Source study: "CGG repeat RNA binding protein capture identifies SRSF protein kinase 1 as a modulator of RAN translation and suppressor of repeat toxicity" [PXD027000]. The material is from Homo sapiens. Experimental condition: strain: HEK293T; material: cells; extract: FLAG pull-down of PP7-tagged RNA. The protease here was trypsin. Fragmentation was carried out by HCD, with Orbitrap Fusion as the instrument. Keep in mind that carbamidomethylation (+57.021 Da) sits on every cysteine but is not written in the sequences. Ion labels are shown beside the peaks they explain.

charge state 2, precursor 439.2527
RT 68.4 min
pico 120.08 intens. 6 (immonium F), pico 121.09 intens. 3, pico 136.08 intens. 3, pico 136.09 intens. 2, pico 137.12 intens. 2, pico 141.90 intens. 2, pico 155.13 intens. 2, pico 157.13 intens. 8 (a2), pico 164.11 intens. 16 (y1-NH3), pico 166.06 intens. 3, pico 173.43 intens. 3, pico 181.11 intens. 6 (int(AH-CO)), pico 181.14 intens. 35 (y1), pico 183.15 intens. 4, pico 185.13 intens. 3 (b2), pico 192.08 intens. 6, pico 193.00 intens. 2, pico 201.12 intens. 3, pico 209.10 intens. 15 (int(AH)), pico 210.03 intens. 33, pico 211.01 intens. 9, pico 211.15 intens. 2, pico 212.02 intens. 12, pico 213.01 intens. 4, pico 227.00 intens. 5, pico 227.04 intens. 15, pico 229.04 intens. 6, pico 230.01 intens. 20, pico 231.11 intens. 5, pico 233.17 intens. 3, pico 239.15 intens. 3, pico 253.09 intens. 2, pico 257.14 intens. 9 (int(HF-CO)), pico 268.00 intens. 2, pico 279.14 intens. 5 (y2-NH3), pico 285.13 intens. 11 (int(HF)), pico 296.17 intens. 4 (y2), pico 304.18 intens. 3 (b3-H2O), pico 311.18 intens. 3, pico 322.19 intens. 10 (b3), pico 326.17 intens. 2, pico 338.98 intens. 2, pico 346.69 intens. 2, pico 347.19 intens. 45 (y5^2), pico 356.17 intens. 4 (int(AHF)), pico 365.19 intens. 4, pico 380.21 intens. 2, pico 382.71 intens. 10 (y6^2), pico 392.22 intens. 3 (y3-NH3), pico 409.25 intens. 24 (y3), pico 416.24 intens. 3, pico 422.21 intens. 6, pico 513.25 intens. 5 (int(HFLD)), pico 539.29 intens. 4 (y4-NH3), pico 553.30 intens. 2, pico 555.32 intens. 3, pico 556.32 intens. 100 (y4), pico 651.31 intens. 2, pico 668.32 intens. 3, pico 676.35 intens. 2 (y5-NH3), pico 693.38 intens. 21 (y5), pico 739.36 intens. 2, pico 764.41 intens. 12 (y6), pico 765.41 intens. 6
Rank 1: IAHFLDR[Label:13C(6)], almost certain, 99%
Modified residues: a heavy SILAC label on R7 | Formula: C34[13C]6H62N12O10 | Calculated mass: 876.4913 Da | Error: -0.5 ppm | Cleavages seen: 6 of 6 | From protein: Eukaryotic translation initiation factor 3 subunit E (EIF3E, P60228) | Protein positions: 10-16 | Organism: Homo sapiens